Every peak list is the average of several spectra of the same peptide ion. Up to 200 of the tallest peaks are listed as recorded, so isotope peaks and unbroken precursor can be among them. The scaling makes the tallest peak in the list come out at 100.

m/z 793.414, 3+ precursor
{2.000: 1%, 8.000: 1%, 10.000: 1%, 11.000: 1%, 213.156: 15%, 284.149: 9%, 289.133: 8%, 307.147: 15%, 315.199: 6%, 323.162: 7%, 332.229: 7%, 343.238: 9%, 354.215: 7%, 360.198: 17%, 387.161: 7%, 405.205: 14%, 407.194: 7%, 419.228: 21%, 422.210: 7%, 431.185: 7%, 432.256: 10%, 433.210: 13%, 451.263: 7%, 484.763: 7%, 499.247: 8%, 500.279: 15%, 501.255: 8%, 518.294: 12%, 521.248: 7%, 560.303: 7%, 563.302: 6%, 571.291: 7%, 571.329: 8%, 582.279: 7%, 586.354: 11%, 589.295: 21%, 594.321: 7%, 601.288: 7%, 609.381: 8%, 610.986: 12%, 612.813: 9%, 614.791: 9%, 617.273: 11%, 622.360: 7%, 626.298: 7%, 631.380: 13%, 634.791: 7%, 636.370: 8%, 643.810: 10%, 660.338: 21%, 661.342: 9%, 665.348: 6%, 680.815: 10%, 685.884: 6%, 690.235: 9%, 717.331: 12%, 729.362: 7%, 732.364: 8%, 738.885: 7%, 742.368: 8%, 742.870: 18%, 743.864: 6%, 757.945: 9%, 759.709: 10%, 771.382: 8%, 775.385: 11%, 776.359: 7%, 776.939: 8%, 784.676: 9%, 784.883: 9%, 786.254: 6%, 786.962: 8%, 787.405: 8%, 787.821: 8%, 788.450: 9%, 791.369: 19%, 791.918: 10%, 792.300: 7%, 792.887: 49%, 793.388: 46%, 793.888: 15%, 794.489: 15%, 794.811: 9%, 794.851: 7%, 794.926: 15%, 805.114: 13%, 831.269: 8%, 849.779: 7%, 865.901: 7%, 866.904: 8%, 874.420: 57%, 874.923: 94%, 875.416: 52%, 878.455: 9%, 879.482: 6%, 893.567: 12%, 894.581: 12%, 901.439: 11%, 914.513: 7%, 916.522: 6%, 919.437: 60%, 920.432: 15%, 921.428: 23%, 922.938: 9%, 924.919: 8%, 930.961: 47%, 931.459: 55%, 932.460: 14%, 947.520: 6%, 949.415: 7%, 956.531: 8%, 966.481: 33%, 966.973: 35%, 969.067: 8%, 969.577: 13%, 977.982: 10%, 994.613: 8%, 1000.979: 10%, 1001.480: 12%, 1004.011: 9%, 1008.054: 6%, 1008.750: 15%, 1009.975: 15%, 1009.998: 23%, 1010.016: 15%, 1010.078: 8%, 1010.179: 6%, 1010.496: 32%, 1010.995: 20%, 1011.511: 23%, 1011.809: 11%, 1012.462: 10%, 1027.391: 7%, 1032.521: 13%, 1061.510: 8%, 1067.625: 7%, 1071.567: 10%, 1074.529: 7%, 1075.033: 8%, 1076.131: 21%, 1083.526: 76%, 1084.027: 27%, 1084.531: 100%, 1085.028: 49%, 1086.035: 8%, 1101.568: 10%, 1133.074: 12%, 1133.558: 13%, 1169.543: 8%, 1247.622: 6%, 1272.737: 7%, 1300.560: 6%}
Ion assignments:
  213.16 b2
  332.23 a3
  360.20 y3
  405.21 internal-VFSA
  419.23 internal-FSAI
  422.21 internal-NHLG
  500.28 b5-H2O
  518.29 b5
  571.29 y6-H2O
  589.30 y6
  631.38 b6
  660.34 y7
  661.34 y7 13C
  665.35 b12-NH3(2+)
  742.37 y15(2+)
  787.41 parent-H2O(3+)
  791.37 y8
  865.90 y17-NH3(2+)
  874.42 y17(2+)
  874.92 y17(2+) 13C
  875.42 y17(2+) 13C2
  901.44 y10-H2O
  919.44 y10
  920.43 y10 13C
  930.96 y18(2+)
  931.46 y18(2+) 13C
  966.48 y19(2+)
  966.97 y19(2+) 13C
  1000.98 b20-H2O(2+)
  1001.48 b20-H2O(2+) 13C
  1010.00 y20(2+)
  1010.02 b20(2+)
  1032.52 y11
  1074.53 y21-H2O(2+)
  1075.03 y21-H2O(2+) 13C
  1083.53 y21(2+)
  1084.03 y21(2+) 13C
  1133.07 y22(2+)
  1133.56 y22(2+) 13C
  1169.54 y12
Top candidate: IVFSAIYTTVNHLGAMASAAQGR [almost certain]
Calculated mass: 2377.2212 Da
Bonds covered: 14 of 22
Order taken from the database: Y7-T8, T9-N11, G14-A15, S18-A20, Q21-R23

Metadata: Sample from Zea mays. Fragmentation technique: CID.